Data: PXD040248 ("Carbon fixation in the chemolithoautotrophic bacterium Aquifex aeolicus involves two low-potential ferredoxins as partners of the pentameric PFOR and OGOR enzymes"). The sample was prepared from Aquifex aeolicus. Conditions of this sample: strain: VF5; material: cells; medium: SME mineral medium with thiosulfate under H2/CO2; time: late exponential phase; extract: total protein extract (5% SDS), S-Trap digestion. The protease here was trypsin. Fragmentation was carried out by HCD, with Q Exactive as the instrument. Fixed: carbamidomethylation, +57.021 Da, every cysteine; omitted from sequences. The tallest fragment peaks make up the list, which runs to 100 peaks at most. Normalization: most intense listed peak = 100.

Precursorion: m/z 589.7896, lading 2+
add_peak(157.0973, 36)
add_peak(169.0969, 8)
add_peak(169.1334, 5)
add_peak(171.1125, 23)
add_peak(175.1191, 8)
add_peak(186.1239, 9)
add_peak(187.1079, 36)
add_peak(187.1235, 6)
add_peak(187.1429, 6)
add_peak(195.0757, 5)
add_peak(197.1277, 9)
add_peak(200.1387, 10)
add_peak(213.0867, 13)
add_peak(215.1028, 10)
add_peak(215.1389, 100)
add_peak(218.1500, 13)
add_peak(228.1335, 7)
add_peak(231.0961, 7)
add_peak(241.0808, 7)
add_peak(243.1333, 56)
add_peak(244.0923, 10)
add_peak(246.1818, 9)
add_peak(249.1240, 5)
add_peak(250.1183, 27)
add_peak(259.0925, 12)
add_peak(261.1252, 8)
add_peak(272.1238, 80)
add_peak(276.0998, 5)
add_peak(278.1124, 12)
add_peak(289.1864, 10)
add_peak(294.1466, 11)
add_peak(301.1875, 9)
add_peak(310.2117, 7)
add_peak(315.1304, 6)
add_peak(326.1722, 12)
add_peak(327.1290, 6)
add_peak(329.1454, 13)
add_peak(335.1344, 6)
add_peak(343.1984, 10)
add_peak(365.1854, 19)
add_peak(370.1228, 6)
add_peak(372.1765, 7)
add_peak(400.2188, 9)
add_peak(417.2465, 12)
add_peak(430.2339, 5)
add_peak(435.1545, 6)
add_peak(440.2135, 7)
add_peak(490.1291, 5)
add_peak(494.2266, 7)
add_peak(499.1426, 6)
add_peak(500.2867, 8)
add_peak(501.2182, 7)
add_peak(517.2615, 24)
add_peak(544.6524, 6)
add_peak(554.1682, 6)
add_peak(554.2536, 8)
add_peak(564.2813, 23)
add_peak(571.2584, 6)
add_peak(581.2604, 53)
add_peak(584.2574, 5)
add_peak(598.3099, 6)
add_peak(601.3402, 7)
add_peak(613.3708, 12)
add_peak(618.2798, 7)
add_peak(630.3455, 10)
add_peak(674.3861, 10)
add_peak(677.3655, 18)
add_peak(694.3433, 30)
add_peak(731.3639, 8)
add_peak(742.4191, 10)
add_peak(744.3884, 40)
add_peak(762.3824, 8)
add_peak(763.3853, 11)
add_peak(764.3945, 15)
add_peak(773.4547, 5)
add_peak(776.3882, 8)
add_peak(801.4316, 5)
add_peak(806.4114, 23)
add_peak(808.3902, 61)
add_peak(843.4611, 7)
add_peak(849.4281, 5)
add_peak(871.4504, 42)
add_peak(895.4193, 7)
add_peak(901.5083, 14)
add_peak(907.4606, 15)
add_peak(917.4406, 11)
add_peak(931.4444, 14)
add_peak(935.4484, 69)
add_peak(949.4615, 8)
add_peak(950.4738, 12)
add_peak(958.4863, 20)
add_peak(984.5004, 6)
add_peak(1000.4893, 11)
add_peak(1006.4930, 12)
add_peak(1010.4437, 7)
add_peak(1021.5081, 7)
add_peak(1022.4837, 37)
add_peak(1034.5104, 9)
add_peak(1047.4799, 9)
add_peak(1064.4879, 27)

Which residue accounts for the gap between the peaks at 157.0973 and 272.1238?
The spacing of 115.0265 matches aspartate (D), whose residue mass is 115.0269.

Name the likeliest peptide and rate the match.
GVDVNISEAM(ox)K
Reliability: 0.99

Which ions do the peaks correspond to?
157.0973 (b2) | 272.1238 (b3) | 294.1466 (y2) | 301.1875 (y3-CH4SO) | 329.1454 (DVN internal) | 365.1854 (y3) | 435.1545 (SEAM(ox) internal) | 494.2266 (y4) | 517.2615 (y5-CH4SO) | 581.2604 (y5) | 630.3455 (y6-CH4SO) | 694.3433 (y6) | 744.3884 (y7-CH4SO) | 808.3902 (y7) | 843.4611 (y8-CH4SO) | 907.4606 (y8) | 958.4863 (y9-CH4SO) | 1022.4837 (y9)